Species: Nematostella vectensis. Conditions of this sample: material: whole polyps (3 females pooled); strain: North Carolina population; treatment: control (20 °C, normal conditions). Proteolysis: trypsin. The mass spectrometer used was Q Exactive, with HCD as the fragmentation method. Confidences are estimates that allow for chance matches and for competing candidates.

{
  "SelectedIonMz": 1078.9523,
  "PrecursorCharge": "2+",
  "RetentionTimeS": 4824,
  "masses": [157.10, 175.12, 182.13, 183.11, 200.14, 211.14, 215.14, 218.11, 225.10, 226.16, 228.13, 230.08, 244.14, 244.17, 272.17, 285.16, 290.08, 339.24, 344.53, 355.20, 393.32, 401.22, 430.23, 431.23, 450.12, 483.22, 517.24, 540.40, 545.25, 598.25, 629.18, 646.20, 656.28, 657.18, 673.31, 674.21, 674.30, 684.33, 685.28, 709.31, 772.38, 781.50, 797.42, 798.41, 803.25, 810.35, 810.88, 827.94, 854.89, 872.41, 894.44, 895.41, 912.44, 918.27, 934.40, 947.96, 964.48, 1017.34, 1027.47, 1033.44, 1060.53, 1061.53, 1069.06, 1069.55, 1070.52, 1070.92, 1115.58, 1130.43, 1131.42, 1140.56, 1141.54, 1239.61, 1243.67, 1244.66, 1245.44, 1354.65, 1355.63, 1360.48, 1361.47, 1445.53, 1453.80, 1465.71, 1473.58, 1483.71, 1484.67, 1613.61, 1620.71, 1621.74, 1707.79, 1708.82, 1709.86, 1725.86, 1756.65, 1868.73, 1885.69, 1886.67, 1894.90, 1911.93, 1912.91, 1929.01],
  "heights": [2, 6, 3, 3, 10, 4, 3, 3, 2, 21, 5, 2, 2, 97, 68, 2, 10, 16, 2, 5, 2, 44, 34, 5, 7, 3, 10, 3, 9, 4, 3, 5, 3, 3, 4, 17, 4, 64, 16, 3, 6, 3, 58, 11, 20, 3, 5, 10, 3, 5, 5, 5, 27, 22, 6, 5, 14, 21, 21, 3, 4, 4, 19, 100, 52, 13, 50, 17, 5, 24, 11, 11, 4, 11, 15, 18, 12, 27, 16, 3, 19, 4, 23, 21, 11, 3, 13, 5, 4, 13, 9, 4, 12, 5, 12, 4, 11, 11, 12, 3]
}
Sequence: C[+57.0215]EC[+57.0215]SHEDVLDDLPADEPR, probability 99%
Calculated mass: 2155.8786 Da
Precursor mass error: +5.3 ppm
Matched intensity: 44%
Bonds covered: 14 of 17
Source protein: ADF-H domain-containing protein (NEMVEDRAFT_v1g236923, A7S4X7)
Taxon: Nematostella vectensis
Peak annotations: y_2 (272.17), y_6 (684.33), y_7 (797.42), y_3 (401.22), b_11 (1360.48), y_8 (912.44), y_10 (1140.56), b_12 (1473.58), b_7 (918.27), b_8 (1017.34), y_9 (1027.47), y_13 (1483.71), b_6 (803.25), y_12 (1354.65), b_5 (674.21), b_9 (1130.43), b_10 (1245.44), b_16 (1885.69), b_15 (1756.65), y_11 (1239.61), b_2 (290.08), b_3 (450.12), y_16(2+) (934.40), y_1 (175.12), y_8-17 (895.41), y_14(2+) (810.88), y_8-18 (894.44), y_15 (1707.79), y_13-18 (1465.71), int. LP (211.14), int. SH (225.10)